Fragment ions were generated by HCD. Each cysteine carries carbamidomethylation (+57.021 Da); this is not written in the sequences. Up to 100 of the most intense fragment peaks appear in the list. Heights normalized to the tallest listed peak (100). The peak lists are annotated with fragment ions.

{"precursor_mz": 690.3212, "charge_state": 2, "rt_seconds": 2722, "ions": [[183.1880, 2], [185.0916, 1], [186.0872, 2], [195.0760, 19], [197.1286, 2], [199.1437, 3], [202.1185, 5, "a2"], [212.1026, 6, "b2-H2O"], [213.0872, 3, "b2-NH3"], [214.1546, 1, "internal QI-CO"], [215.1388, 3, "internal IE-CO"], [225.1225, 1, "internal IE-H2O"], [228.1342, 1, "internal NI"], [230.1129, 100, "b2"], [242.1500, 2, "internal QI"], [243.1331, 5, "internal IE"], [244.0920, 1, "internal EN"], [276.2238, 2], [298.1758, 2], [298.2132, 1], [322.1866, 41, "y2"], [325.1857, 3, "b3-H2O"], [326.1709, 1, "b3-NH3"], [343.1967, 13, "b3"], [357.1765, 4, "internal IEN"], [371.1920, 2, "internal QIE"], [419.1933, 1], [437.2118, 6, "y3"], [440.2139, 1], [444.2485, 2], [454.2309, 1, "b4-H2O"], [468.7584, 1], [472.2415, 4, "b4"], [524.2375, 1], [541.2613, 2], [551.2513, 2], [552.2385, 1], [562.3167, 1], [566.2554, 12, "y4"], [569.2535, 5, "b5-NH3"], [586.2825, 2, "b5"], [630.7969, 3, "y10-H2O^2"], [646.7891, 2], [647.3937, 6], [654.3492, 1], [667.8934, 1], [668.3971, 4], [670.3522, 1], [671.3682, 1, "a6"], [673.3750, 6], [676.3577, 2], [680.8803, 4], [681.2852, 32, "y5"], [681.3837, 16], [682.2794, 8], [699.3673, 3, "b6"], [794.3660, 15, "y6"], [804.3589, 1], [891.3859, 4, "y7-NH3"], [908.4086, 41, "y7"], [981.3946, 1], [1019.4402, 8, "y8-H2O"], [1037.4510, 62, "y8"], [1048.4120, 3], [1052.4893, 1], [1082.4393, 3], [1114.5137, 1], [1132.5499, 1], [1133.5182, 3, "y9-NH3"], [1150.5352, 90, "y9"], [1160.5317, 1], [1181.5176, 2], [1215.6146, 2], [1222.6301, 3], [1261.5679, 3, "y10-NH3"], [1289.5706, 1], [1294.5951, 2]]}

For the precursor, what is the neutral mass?
1378.628 Da. Working: subtract the proton mass 1.00728 from the m/z, then multiply by 2.

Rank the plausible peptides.
TQIENIDEDFR, 99%

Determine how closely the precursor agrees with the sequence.
That is an error of -6.2 ppm, since the calculated m/z is 690.3255.

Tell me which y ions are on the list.
y2, y3, y4, y5, y6, y7, y8 and y9.

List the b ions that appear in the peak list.
b2, b3, b4, b5 and b6.

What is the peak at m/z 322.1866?
Identity of m/z 322.1866: y2 - the last 2 residues (FR), charge 1+.